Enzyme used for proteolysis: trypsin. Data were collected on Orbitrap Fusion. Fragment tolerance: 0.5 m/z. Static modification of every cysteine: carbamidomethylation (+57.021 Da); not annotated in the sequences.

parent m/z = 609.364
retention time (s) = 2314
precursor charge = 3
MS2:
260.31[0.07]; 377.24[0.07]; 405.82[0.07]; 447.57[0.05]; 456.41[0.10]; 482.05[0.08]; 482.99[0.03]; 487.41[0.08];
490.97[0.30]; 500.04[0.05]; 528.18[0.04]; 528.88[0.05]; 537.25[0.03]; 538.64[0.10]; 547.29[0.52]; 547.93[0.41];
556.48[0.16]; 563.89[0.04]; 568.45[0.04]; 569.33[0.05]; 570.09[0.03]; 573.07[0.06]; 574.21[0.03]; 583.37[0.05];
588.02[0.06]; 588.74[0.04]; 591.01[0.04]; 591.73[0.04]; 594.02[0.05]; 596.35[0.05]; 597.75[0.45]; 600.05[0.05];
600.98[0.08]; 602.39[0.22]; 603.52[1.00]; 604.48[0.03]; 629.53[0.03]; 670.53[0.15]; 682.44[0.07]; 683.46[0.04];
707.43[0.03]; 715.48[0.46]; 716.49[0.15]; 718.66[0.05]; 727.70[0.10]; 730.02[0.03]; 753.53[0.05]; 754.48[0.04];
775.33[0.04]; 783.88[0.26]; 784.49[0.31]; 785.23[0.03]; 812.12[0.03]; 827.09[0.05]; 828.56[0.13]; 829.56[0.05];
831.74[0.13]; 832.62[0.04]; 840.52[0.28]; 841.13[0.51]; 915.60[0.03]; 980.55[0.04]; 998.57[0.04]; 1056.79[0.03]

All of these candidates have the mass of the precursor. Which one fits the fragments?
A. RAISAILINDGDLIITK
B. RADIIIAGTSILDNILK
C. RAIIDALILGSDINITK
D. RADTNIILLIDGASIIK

Best fit: B
b and y ions that find a matching peak: 1 for A, 22 for B, 8 for C and 7 for D.

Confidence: 0.99
Annotation:
260.31 y2
377.24 b7 2+
456.41 b9 2+ or b4
487.41 y4
490.97 b10-H2O 2+
547.29 b11-H2O 2+
556.48 b11 2+
569.33 b5
602.39 y5
603.52 precursor-H2O 3+
629.53 y12 2+
670.53 b13 2+
682.44 b6
683.46 b6 isotope
715.48 y6
716.49 y6 isotope
727.70 b14 2+
753.53 b7
783.88 b15 2+
828.56 y7
829.56 y7 isotope
831.74 b16-H2O 2+
840.52 b16 2+
915.60 y8
980.55 b10-H2O
998.57 b10